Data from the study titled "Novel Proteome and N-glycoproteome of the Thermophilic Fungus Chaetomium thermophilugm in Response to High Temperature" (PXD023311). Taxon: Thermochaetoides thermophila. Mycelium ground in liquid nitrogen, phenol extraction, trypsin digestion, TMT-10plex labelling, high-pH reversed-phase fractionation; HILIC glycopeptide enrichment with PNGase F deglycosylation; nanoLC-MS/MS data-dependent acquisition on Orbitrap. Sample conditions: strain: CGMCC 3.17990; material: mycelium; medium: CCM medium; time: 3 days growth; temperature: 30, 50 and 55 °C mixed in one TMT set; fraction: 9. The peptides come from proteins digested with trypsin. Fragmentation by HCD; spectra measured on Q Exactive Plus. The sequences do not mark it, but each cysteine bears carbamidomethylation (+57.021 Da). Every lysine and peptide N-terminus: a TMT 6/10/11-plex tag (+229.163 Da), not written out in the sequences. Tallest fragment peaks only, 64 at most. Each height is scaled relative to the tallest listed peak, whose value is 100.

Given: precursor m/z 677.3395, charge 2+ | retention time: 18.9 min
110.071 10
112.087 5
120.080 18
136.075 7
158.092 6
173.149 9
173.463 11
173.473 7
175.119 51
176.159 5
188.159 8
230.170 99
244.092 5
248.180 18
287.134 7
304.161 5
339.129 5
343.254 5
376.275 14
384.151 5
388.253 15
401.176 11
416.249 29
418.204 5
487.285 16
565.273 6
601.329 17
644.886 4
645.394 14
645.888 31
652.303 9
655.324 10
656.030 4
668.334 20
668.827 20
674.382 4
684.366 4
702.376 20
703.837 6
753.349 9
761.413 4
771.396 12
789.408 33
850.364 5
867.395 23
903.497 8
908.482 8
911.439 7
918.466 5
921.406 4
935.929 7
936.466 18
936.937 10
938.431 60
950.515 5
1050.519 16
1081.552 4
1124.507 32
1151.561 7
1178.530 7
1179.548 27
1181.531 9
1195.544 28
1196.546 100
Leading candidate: WANTSFNER [99%]
PTMs: only the fixed ones | Elemental formula: C57[13C]4H89N16[15N]O18 | Calculated monoisotopic mass: 1352.6676 Da | Mass error: -2.3 ppm | Matched intensity: 55% | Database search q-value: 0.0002 | Neutral mass: 1352.664 Da | Order not shown by the fragments: none
Ion assignments:
175.119  y1
304.161  y2
418.204  y3
565.273  y4
652.303  y5
753.349  y6
867.395  y7
938.431  y8
416.249  b1
487.285  b2
601.329  b3
702.376  b4
789.408  b5
1050.519  b7
158.092  y1-NH3
287.134  y2-NH3
401.176  y3-NH3
850.364  y7-NH3
921.406  y8-NH3
684.366  b4-H2O
771.396  b5-H2O
918.466  b6-H2O
388.253  a1
674.382  a4
761.413  a5
668.334  parent-H2O(2+)
668.827  parent-NH3(2+)
244.092  internal NE
112.087  imm R-NH3
120.080  imm F
230.170  tag ion